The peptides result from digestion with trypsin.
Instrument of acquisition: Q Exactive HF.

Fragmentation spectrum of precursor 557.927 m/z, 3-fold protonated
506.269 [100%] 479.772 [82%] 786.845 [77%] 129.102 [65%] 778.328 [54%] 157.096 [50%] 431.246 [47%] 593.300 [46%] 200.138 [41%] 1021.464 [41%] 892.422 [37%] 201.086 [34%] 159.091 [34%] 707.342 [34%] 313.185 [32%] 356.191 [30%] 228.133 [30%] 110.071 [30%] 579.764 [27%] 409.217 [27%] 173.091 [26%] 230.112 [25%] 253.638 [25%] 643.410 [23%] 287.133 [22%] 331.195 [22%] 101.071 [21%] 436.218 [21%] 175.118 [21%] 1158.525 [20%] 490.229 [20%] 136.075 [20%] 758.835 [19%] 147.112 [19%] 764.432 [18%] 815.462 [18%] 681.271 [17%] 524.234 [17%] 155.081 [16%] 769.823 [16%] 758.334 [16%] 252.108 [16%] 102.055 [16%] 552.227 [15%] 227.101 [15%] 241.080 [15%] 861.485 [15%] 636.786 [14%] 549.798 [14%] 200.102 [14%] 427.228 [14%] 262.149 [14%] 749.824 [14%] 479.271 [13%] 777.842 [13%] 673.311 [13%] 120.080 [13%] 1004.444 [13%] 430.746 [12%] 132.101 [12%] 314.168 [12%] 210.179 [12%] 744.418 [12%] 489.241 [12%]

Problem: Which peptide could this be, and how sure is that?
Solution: VGGWNHENANSPFSR - very strong

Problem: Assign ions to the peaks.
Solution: [(102.06, "immonium E"), (110.07, "immonium H"), (120.08, "immonium F"), (129.10, "a2"), (157.10, "b2"), (159.09, "immonium W"), (175.12, "y1"), (252.11, "internal NH"), (253.64, "y4++"), (262.15, "y2"), (409.22, "y3"), (489.24, "y4-NH3"), (506.27, "y4"), (579.76, "y10++"), (593.30, "y5"), (636.79, "y11++"), (707.34, "y6"), (749.82, "y13-NH3++"), (758.33, "y13++"), (758.84, "y13++ 13C"), (777.84, "y14-H2O++"), (778.33, "y14-NH3++"), (786.85, "y14++"), (892.42, "y8"), (1004.44, "y9-NH3"), (1021.46, "y9"), (1158.53, "y10")]

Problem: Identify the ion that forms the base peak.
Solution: That's y4 at m/z 506.269, in other words the last 4 residues (PFSR), charge 1+.

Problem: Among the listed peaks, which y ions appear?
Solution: y1, y2, y3, y4, y5, y6, y8, y9, y10, y11, y13 and y14.

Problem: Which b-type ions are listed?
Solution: b2.

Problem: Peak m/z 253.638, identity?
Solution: The signal at m/z 253.638 is annotated y4++: the last 4 residues (PFSR), charge 2+.